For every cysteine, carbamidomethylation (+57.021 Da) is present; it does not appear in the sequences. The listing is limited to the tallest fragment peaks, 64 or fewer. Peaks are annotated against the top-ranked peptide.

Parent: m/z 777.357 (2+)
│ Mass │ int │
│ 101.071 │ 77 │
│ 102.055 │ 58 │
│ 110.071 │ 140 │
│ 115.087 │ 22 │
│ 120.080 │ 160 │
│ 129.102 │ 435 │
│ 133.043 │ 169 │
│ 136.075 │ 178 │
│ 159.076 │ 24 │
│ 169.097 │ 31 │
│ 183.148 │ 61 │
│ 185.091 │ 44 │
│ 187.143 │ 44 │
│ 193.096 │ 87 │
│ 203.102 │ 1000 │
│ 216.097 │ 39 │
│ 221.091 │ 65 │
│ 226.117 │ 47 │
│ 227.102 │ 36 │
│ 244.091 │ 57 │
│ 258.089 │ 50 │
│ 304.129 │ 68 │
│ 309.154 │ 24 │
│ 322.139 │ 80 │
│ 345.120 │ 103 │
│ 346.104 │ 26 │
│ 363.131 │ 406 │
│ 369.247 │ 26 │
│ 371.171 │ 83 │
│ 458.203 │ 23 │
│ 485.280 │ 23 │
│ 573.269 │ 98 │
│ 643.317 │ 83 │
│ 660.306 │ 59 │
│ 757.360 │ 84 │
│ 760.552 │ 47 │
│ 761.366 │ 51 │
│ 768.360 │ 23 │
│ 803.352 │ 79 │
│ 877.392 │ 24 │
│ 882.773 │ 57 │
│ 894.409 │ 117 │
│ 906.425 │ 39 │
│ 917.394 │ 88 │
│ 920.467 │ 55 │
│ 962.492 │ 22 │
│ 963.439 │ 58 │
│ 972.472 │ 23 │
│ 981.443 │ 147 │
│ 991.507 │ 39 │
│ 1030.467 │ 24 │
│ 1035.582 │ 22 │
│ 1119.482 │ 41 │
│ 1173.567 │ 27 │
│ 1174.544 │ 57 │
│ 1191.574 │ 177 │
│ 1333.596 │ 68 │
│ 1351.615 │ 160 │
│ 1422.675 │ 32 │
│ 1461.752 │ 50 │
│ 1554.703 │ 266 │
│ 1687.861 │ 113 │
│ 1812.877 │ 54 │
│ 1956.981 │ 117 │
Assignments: 203.10 is y(2), 363.13 is y(3), 573.27 is y(5), 660.31 is y(6), 1119.48 is y(10), 221.09 is b(2), 322.14 is b(3), 894.41 is b(8), 981.44 is b(9), 1191.57 is b(11), 1351.62 is b(12), 185.09 is y(2)-H2O, 345.12 is y(3)-H2O, 458.20 is y(4)-H2O, 304.13 is b(3)-H2O, 877.39 is b(8)-NH3, 963.44 is b(9)-H2O, 1173.57 is b(11)-H2O, 1174.54 is b(11)-NH3, 1333.60 is b(12)-H2O, 193.10 is a(2), 258.09 is internal-CP, 371.17 is internal-PIC, 133.04 is immonium C(cam), 136.08 is immonium Y
Assignment: GYTLNKGCSPICPS
Assignment confidence: 0.99
Formula: C65H104N18O22S2
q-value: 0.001
Protein's organism: Mus musculus
Precursor neutral mass: 1552.699 Da

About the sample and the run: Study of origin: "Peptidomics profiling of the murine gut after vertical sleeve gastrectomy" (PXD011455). The sample was taken from Mus musculus. The peptides went into the measurement without being digested by a protease. Measured on Q Exactive.